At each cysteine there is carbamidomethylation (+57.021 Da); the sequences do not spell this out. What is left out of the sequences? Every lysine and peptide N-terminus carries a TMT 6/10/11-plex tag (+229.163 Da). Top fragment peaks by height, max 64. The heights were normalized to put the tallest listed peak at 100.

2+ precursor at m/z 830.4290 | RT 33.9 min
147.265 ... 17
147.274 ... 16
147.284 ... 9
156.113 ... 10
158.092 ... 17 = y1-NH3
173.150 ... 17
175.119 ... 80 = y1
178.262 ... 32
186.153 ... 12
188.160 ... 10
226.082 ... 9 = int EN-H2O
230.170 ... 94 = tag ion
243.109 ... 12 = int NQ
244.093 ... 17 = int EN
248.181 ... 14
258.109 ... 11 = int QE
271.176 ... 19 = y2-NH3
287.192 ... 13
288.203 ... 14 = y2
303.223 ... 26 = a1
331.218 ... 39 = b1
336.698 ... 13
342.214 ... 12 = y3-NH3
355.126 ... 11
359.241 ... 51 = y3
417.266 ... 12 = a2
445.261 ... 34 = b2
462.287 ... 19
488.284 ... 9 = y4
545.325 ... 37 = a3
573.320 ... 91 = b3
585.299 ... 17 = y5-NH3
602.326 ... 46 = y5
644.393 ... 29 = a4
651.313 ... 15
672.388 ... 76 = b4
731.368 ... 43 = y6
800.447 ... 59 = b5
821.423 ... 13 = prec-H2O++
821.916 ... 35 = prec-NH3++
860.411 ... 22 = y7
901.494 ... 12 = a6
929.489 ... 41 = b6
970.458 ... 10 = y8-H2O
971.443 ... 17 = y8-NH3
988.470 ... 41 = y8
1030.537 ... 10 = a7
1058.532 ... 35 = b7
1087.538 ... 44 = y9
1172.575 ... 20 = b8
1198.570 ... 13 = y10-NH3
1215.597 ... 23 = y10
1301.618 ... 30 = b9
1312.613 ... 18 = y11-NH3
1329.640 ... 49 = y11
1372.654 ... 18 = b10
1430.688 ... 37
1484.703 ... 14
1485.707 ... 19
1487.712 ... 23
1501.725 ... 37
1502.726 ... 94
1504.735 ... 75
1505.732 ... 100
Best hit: TNQVQEENEALR, probability 99%
PTMs: only the fixed ones
Chemical formula: C65[13C]4H115N20[15N]O26
Calculated monoisotopic mass: 1658.8427 Da
Precursor error: +0.5 ppm
Bonds covered: 11 of 11
Measured neutral mass: 1658.843 Da

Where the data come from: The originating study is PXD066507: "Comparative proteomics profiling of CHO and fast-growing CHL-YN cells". Sample source (organism): Cricetulus griseus. Experimental condition: tmt channels: CHO-K1-IgG cells, CHL-YN-IgG cells, lung tissue (triplicates); fraction: 12. Cleavage enzyme: trypsin. Instrument: Orbitrap Fusion Lumos, HCD.